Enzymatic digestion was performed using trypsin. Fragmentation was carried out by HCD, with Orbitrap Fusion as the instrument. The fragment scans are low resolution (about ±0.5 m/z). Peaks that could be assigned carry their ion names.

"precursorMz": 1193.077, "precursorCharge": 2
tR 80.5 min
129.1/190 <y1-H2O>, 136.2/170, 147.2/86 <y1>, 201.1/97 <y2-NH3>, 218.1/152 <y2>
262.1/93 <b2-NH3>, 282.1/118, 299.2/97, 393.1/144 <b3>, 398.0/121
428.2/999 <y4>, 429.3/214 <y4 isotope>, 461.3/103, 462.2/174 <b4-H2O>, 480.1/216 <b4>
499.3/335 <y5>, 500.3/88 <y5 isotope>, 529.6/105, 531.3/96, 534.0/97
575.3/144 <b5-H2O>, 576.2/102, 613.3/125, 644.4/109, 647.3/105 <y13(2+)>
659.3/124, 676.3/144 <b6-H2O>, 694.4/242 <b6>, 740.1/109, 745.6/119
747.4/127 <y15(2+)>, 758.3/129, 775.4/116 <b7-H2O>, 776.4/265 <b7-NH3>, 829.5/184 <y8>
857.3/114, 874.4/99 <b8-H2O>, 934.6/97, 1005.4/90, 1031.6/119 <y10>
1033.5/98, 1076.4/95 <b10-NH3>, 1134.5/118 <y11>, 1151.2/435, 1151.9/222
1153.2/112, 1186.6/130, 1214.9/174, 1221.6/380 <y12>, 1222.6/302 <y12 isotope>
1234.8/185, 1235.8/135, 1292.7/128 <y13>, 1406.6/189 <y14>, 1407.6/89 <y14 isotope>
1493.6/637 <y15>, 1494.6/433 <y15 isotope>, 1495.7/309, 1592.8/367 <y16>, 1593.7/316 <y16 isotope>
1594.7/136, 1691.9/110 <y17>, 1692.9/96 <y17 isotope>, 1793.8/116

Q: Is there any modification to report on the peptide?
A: Modifications to report: none.

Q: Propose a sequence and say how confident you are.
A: YDNSLTVVSNASCTTNCLAPLAK
Conf.: high

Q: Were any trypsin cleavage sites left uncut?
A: Count: 0.